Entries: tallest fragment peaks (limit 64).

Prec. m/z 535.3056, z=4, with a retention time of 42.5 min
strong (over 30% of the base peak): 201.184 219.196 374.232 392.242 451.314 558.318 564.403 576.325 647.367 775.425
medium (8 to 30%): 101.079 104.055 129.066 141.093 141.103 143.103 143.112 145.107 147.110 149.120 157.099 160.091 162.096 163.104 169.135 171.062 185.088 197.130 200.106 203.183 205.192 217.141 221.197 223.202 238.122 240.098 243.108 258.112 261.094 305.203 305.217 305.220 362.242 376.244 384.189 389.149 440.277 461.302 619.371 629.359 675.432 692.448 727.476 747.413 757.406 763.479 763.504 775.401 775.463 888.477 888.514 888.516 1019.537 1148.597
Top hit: [+304.2054]-SPSAQLMEQVAQLK[+304.2054] (prob. 99%)
Molecular formula: C79[13C]14H160N24[15N]2O28S
Precursor error: -4.4 ppm
Explained intensity: 46%
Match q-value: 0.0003
Protein: Dynactin subunit 1 (Dctn1, O08788)
Location: 1183-1196
Peak identities: y1 (451.314), y2 (564.403), y3 (692.448), y4 (763.504), b1 (392.242), b3 (576.325), b4 (647.367), b5 (775.425), b6 (888.514), b7 (1019.537), b8 (1148.597), y3-NH3 (675.432), b3-H2O (558.318), b4-H2O (629.359), b5-H2O (757.406), a2 (461.302), a4 (619.371), internal PSAQ (384.189), internal MEQ (389.149), Imm-M (104.055)

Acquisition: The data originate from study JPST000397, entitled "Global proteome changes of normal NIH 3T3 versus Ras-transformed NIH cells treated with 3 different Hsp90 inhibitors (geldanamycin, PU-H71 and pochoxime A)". The sample was sourced from Mus musculus. Sample details: material: cultured fibroblast cells; time: 24 h treatment; medium: DMEM with 10% fetal bovine serum; mixed in run: normal NIH-3T3 and Ras-transformed NIH-3T3 cells treated with vehicle (DMSO), geldanamycin, PU-H71 or pochoxime A. The enzyme used for digestion was trypsin. Tandem mass spectra were obtained on TripleTOF 5600.